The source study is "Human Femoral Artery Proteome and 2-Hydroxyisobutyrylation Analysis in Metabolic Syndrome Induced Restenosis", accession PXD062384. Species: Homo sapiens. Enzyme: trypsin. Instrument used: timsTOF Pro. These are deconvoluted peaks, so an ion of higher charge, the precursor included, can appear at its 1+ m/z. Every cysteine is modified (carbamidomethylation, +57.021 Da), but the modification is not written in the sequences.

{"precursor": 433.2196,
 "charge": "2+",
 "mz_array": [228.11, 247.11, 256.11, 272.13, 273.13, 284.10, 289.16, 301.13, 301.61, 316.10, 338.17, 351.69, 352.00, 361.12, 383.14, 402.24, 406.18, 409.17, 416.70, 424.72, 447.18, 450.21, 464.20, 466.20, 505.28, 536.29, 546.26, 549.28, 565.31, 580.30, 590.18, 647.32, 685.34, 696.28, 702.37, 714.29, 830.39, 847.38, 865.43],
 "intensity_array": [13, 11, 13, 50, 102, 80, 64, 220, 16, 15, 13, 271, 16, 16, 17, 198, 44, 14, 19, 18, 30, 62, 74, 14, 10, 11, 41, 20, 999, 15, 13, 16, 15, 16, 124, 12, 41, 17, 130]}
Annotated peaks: 273.13: a2; 289.16: y3; 301.13: b2; 351.69: y6²⁺; 402.24: y4; 464.20: b3; 565.31: y5; 685.34: y6-NH3; 702.37: y6; 865.43: precursor
What it could be: {"YHYLGGR": "very high, 98%"}
Mods: none
Calculated mass: 864.4242 Da
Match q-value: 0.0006
Species: Homo sapiens
Stretches of unproven order: G5-R7